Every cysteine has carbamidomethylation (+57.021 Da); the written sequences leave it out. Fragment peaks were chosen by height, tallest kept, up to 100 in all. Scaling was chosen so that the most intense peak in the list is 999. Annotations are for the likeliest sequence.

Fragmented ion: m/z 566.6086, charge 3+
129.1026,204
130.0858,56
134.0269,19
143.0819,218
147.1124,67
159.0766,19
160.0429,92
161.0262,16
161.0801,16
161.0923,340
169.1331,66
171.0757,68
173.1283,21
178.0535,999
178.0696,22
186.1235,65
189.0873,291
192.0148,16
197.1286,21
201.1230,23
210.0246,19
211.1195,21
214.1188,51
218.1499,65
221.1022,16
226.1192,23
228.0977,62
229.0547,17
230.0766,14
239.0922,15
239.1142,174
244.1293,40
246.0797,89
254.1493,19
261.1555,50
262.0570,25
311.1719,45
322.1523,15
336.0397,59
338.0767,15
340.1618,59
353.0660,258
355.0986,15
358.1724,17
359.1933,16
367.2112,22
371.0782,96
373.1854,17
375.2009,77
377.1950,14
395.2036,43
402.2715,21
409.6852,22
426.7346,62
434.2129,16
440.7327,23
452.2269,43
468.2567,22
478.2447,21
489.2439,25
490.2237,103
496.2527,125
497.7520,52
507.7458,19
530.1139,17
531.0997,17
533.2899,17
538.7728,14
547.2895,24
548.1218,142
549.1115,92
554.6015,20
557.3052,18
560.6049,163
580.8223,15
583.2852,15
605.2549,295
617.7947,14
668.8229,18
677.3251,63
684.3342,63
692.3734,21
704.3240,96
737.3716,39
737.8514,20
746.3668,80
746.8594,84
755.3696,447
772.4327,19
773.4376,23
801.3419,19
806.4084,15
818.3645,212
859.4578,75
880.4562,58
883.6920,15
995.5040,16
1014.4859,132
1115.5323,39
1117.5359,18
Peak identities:
- y_1 +K, 147.1124
- y_2 +N, 261.1555
- y_3 +N, 375.2009
- y_4 +D, 490.2237
- y_5 +D, 605.2549
- y_6 +V, 704.3240
- y_7 +N, 818.3645
- y_7^2+, 409.6852
- y_9 +PV, 1014.4859
- y_9^2+, 507.7458
- y_10 +T, 1115.5323
- y_12^2+ +TH, 677.3251
- y_14^2+ +GV, 755.3696
- b_2 +ST, 189.0873
- b_6, 583.2852
- b_7 +T, 684.3342
- b_9 +PV, 880.4562
- b_9^2+, 440.7327
- b_10^2+ +N, 497.7520
- b_11^2+ +V, 547.2895
- y_1-H2O, 129.1026
- y_1-NH3, 130.0858
- y_2-NH3, 244.1293
- y_3-NH3, 358.1724
- y_7-NH3, 801.3419
- y_11-H2O^2+, 617.7947
- y_14-H2O^2+, 746.3668
- y_14-NH3^2+, 746.8594
- b_2-H2O, 171.0757
- b_3-H2O, 228.0977
- b_10-NH3^2+, 489.2439
- b_11-NH3^2+, 538.7728
- a_2, 161.0923
- p-H2O^3+, 560.6049
- internal-TG, 159.0766
- internal-PV-CO, 169.1331
- internal-VT-CO, 173.1283
- internal-VN-CO, 186.1235
- internal-PV, 197.1286
- internal-VT, 201.1230
- internal-TH-CO, 211.1195
- internal-VN, 214.1188
- internal-TH-H2O, 221.1022
- internal-DN, 230.0766
- internal-TH, 239.1142
- internal-PVN, 311.1719
- internal-THT-H2O, 322.1523
- internal-THT, 340.1618
- internal-TGVT, 359.1933
- internal-GVTH, 395.2036
Peptide: STGVTHTPVNVDDNNK, secure
Modified residues: none | Chemical formula: C69H112N22O28 | Precursor error: +1.4 ppm | Bond coverage: 11 of 15 | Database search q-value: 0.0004

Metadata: Sample origin: Dictyostelium discoideum. O-fucosylated proteins of Dictyostelium discoideum slugs were captured by immunoprecipitation with anti-O-Ser-fucose antibodies. Wild-type AX3 was compared with a spy knockout lacking the O-fucosyltransferase, using three biological replicates with three technical replicates each. Experimental condition: strain: AX3; genotype: wild type; treatment: immunoprecipitation with anti-O-Ser-fucose antibody; extract: anti-FOS immunoprecipitate. Peptides were produced with trypsin as the protease. Acquisition: HCD on Q Exactive Plus.